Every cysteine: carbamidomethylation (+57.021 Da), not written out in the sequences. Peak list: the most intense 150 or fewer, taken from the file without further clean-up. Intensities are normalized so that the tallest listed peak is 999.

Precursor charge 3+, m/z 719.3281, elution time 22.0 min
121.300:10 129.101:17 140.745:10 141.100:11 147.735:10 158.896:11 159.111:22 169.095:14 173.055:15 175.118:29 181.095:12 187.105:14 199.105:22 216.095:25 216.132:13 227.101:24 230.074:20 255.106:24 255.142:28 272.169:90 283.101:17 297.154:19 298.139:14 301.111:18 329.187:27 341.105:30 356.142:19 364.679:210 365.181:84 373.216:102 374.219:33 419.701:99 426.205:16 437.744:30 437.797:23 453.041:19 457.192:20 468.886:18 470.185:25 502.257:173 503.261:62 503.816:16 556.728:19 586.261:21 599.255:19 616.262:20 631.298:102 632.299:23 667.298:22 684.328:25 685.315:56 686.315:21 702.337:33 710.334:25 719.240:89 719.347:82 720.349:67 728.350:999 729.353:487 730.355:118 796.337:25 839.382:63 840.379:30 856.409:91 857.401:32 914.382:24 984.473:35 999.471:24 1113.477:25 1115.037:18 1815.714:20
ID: VSQGSKDPAEGDGAQPEETPR via the M+1 peak
Probability: 90%
Mods: none | Chemical formula: C87H139N27O37 | Monoisotopic mass: 2153.9825 Da | Observed mass: 2154.962 Da (M+1 peak) | Order not shown by the fragments: V1-S2, Q3-D7, P8-E10, G11-D12, G13-A14
Fragment assignments: y6 (728.35), y6 isotope (729.35), y6^2 (364.68), y4 (502.26), y6 2nd isotope (730.36), y3 (373.22), y5 (631.30), y7-18^2 (419.70), y7 (856.41), y2 (272.17), y6^2 isotope (365.18), y7-17 (839.38), y4 isotope (503.26), b7-17 (685.32), y9 (984.47), b7 (702.34), y3 isotope (374.22), y7-17 isotope (840.38), y1 (175.12), y2-17 (255.14), b7-18 (684.33), internal-SQ (216.10), internal-PAEGD (470.19), y6-18 (710.33), internal-PE (227.10), b10 (999.47), y5 isotope (632.30), internal-TP (199.11), a2 (159.11), b7-17 isotope (686.32), b12^2 (586.26), internal-PEET (457.19), internal-GDG (230.07), internal-PEE (356.14), b3-18 (297.15), internal-GDGA (301.11), internal-GD (173.06), b2 (187.11), b3-17 (298.14), b2-18 (169.10), internal-SK (216.13), internal-TP-18 (181.10)

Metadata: The sample was taken from Homo sapiens. Cleaved with trypsin. Peptide fragmentation: HCD.